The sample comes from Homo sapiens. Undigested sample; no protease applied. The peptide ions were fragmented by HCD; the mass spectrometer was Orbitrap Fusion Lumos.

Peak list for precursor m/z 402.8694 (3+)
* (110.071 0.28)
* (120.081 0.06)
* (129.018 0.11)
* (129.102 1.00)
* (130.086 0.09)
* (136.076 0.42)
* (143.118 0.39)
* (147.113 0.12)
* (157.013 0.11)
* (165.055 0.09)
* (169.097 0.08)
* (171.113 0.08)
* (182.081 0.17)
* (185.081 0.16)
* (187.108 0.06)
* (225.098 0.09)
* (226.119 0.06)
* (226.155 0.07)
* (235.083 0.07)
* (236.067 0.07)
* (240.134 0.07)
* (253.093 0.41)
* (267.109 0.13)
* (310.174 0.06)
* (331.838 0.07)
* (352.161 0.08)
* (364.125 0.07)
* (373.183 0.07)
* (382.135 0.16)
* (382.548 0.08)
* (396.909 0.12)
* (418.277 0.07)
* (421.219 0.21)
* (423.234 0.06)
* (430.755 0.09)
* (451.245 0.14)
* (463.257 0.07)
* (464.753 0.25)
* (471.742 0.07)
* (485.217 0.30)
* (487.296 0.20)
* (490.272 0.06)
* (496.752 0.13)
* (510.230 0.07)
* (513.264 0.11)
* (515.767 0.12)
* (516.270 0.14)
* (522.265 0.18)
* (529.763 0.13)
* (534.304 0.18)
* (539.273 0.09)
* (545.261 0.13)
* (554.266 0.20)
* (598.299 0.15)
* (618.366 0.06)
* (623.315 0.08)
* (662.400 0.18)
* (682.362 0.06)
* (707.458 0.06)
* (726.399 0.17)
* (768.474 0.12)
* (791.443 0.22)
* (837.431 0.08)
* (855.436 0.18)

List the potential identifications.
1. VDHEKIYRM[Oxidation]	0.99

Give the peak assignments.
485.22 -> y3, 598.30 -> y4, 726.40 -> y5, 855.44 -> y6, 496.75 -> y7 2+, 554.27 -> y8 2+, 352.16 -> b3, 421.22 -> y3-CH4SO, 534.30 -> y4-CH4SO, 662.40 -> y5-CH4SO, 791.44 -> y6-CH4SO, 837.43 -> y6-H2O, 464.75 -> y7-CH4SO 2+, 522.27 -> y8-CH4SO 2+, 545.26 -> y8-H2O 2+, 187.11 -> a2, 364.13 -> DHE-H2O internal, 382.14 -> DHE internal, 510.23 -> DHEK internal, 110.07 -> imm H, 136.08 -> imm Y

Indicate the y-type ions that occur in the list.
y3, y4, y5, y6, y7 and y8.